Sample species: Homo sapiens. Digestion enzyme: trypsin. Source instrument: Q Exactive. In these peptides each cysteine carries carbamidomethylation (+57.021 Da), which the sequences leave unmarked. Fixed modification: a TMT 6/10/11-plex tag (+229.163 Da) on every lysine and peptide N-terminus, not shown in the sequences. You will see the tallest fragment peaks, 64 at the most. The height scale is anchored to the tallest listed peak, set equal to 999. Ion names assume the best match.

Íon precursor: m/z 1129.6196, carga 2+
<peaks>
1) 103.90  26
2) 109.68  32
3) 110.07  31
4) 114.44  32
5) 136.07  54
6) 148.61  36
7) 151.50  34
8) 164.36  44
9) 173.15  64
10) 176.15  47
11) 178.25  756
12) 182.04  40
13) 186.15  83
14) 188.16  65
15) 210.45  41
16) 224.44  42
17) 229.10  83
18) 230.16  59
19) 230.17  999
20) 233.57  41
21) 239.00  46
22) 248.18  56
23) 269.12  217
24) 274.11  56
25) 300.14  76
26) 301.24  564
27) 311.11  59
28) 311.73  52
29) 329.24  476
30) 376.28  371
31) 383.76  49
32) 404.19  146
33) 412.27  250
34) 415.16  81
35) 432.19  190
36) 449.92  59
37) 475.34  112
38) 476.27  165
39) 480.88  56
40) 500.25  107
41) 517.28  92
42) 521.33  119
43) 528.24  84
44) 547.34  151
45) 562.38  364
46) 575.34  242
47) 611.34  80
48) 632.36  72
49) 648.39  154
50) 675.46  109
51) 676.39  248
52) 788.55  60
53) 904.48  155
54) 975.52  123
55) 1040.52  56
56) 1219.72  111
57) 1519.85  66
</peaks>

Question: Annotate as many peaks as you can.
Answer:
* 376.28 = y1
* 475.34 = y2
* 562.38 = y3
* 675.46 = y4
* 788.55 = y5
* 1219.72 = y9
* 329.24 = b1
* 476.27 = b2
* 412.27 = b2-CH4SO
* 575.34 = b3-CH4SO
* 676.39 = b4-CH4SO
* 904.48 = b6-CH4SO
* 975.52 = b7-CH4SO
* 301.24 = a1
* 611.34 = a3
* 269.12 = internal PGN
* 300.14 = internal PMA
* 432.19 = internal PGNY
* 230.17 = tag ion

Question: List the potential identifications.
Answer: VM(ox)YTPMAPGNYLISVK, 90% or VMYTPM(ox)APGNYLISVK, 5%

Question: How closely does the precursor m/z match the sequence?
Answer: Taking 1129.6201 as the calculated m/z, the error equals -0.4 ppm.

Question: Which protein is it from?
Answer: Filamin-B (FLNB, O75369), residues 2440 to 2455.